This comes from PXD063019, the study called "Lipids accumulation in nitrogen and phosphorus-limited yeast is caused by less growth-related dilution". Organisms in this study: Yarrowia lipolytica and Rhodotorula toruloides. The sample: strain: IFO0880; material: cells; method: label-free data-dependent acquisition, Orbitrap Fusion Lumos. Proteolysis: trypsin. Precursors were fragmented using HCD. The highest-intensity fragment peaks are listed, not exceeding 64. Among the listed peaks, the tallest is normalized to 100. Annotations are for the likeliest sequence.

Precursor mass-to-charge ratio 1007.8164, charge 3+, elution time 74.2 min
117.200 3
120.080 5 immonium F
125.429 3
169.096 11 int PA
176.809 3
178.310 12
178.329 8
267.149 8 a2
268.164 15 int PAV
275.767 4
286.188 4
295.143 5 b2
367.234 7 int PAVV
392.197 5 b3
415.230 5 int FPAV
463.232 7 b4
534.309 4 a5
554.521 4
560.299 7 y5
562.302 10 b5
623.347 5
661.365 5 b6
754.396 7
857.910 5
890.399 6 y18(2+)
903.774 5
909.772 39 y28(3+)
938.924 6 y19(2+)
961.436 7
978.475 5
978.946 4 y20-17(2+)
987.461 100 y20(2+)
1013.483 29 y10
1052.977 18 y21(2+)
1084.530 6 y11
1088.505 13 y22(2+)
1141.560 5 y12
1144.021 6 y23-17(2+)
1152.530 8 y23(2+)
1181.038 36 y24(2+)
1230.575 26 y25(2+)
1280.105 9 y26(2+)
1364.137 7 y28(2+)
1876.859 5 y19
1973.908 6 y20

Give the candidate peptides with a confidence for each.
FFPAVVGQAMPPADDLSHGAPGPSDLNGEK [firm]